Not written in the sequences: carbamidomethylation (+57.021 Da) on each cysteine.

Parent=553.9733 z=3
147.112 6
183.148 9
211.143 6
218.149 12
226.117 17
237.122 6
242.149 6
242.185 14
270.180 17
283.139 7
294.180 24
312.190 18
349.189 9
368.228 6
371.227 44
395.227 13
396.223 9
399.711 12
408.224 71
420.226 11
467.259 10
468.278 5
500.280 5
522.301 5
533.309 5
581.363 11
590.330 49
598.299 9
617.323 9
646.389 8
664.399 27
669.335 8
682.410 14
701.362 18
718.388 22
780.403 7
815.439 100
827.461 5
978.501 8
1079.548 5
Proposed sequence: [Formyl]-KLTPITYPQGLAMAK
Certainty: 80%
Alternative assignments: K[Formyl]LTPITYPQGLAMAK 5%; KLT[Formyl]PITYPQGLAMAK 5%
Same sequence; the site is what is uncertain.
Protein match: Ras-related C3 botulinum toxin substrate 1 (Rac1, P63001)
Location: 133-147
Taxon: Mus musculus
Measured neutral mass: 1658.898 Da
Marked peaks, taking the likeliest candidate: 147.112 (y1), 218.149 (y2), 349.189 (y3), 420.226 (y4), 533.309 (y5), 590.330 (y6), 718.388 (y7), 815.439 (y8), 408.224 (y8²⁺), 978.501 (y9), 1079.548 (y10), 270.180 (b2), 371.227 (b3), 468.278 (b4), 581.363 (b5), 682.410 (b6), 701.362 (y7-NH3), 399.711 (y8-NH3²⁺), 664.399 (b6-H2O), 827.461 (b7-H2O), 242.185 (a2), 183.148 (int PI-CO), 211.143 (int PI), 226.117 (int PQ), 242.149 (int GLA), 283.139 (int PQG), 294.180 (int LTP-H2O), 312.190 (int LTP), 396.223 (int PQGL), 467.259 (int PQGLA), 598.299 (int PQGLAM)

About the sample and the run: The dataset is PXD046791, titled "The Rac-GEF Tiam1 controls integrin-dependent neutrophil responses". Source species: Mus musculus. Experimental condition: material: neutrophils; treatment: fMLP; bait GST-Rac1-G15A; extract: GST-Rac1-G15A pull-down, high-pH reversed-phase fractions. The digest was prepared with trypsin. Instrument and fragmentation method: Orbitrap Fusion Lumos, HCD.